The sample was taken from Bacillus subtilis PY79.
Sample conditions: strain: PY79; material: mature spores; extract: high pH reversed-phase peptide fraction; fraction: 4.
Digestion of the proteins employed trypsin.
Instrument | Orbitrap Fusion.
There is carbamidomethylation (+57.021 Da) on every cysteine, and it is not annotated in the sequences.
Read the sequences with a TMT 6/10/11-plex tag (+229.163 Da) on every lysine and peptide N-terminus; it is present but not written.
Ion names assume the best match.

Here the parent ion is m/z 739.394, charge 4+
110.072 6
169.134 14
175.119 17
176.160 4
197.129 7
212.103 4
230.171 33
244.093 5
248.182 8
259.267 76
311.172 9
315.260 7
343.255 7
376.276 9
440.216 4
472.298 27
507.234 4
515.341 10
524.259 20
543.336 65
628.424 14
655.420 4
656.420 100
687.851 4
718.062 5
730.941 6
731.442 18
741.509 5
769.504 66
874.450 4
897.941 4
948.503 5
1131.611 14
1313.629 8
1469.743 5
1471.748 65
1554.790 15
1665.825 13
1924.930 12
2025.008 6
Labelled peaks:
mz,ion
175.119,y1 +R
524.259,y4 +PHD
1131.611,y7 +SYK
687.851,y9^2+ +NE
1471.748,y10 +P
343.255,b1 +I
472.298,b2 +E
543.336,b3 +A
656.420,b4 +L
769.504,b5 +L
507.234,y4-NH3
1554.790,y11-CH4SO
2025.008,y15-CH4SO
315.260,a1
515.341,a3
628.424,a4
741.509,a5
169.134,internal PV-CO
197.129,internal PV
212.103,internal PN
244.093,internal NE
311.172,internal PVN
440.216,internal PVNE
948.503,internal PNESYK
110.072,immonium H
230.171,intact tag
Call: IEALLPVNEQM(ox)PNESYKPHDR
ID confidence: 0.99
Other contenders: none found
Mods: oxidation on M11; Explained intensity: 75%; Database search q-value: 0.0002; Organism: Bacillus subtilis; Observed mass: 2953.547 Da